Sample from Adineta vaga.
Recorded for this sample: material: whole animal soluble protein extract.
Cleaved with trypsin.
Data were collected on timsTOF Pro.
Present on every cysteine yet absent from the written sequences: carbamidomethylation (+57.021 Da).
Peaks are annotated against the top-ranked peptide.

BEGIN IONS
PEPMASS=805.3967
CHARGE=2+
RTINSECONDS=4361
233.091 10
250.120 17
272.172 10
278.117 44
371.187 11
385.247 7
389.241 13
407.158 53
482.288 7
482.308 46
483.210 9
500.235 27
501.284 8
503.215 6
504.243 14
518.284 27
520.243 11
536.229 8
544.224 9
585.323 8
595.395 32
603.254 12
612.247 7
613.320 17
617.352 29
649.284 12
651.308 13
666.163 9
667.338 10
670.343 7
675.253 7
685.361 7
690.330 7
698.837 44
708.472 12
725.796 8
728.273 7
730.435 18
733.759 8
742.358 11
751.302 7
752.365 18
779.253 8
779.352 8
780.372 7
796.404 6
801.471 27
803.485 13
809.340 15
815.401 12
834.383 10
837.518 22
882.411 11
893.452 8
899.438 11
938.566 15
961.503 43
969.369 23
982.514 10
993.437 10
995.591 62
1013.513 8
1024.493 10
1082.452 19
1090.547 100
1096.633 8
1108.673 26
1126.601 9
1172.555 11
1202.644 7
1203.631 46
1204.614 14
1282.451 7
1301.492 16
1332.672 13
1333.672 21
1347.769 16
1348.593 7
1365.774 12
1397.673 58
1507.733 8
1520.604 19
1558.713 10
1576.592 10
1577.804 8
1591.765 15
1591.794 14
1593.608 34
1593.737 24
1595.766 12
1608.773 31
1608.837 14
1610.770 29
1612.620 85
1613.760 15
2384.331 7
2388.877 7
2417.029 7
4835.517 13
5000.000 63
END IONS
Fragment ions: 389.24 (y3 +LEK), 518.28 (y4 +E), 617.35 (y5 +V), 730.44 (y6 +I), 801.47 (y7 +A), 961.50 (y8 +C), 1090.55 (y9 +E), 1203.63 (y10 +I), 1332.67 (y11 +E), 278.12 (b2 +NY), 407.16 (b3 +E), 520.24 (b4 +I), 649.28 (b5 +E), 993.44 (b8 +CAI), 503.22 (b4-17), 250.12 (a2)
Peptide call: NYEIECAIVELEK - high, 99%
Precursor error: +5.2 ppm
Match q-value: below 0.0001
Residues whose order the peaks leave open: N1-Y2, L11-K13
Likely co-fragmented peptide: IEQELGTEILPIPR/2 at m/z 804.46, with 272.17 (y2), 482.31 (y4), 500.24 (b4), 595.40 (y5), 613.32 (b5), 670.34 (b6), 837.52 (y7), 938.57 (y8), 995.59 (y9), 1013.51 (b9), 1108.67 (y10), 1126.60 (b10), 1365.77 (y12)